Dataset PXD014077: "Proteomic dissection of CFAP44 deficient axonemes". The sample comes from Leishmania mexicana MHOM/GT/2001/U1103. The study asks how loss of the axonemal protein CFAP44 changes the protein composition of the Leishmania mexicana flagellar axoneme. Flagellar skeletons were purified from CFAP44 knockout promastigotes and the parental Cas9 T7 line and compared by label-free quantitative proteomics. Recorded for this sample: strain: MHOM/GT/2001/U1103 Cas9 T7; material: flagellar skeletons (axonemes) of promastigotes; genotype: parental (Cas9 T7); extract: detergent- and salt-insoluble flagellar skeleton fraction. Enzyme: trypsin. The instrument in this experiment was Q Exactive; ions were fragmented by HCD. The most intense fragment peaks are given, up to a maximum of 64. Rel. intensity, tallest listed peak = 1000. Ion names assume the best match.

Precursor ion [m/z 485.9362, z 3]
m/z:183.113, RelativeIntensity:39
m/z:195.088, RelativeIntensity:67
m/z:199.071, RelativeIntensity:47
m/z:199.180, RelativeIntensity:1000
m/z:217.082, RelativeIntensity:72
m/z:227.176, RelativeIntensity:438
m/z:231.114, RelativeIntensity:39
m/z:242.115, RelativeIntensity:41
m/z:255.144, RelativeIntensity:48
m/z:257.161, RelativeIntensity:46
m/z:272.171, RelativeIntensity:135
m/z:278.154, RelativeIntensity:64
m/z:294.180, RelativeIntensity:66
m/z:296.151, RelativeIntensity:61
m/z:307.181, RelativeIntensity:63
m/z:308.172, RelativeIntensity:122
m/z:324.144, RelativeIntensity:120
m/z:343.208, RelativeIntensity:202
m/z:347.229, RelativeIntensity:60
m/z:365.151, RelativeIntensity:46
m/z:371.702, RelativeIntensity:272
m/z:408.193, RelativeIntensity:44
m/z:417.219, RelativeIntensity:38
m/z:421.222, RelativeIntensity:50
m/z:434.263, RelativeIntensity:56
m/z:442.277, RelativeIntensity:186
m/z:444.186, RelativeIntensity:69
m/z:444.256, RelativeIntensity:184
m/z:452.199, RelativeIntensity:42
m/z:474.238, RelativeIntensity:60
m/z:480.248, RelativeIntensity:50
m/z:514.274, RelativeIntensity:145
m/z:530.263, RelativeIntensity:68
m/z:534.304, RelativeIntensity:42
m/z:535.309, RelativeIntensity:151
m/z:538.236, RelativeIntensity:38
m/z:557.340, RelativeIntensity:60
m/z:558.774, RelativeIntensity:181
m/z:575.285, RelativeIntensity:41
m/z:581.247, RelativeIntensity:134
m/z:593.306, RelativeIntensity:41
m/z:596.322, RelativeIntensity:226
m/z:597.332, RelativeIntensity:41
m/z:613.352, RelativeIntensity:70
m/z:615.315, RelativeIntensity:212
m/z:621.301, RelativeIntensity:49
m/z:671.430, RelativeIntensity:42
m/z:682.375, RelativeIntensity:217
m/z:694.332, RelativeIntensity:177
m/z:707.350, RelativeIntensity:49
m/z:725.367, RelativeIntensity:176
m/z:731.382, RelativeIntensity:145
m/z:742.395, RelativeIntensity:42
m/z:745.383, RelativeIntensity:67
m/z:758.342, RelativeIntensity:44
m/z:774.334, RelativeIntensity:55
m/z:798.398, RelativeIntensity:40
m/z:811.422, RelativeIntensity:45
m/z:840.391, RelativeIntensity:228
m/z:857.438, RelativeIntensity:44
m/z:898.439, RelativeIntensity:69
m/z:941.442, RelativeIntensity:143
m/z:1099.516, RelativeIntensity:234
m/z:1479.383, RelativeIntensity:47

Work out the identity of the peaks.
199.071  int(TD-H2O)
199.180  a2+
217.082  int(TD)
227.176  b2+
255.144  y2-NH3+
272.171  y2+
307.181  y6++
343.208  y3+
371.702  y7++
530.263  y10++
558.774  y11++
596.322  y6-NH3+
613.352  y6+
615.315  y12++
725.367  y7-NH3+
742.395  y7+
840.391  y8-NH3+
941.442  y9-NH3+
1099.516  y11-NH3+

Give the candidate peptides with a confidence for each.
{"ILIGTTDEGGRAPR": "99%"}

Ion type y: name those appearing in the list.
y2, y3, y6, y7, y10, y11 and y12.

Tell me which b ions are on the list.
b2.

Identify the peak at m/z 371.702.
You are looking at y7++ at m/z 371.702, which corresponds to the last 7 residues (EGGRAPR), charge 2+.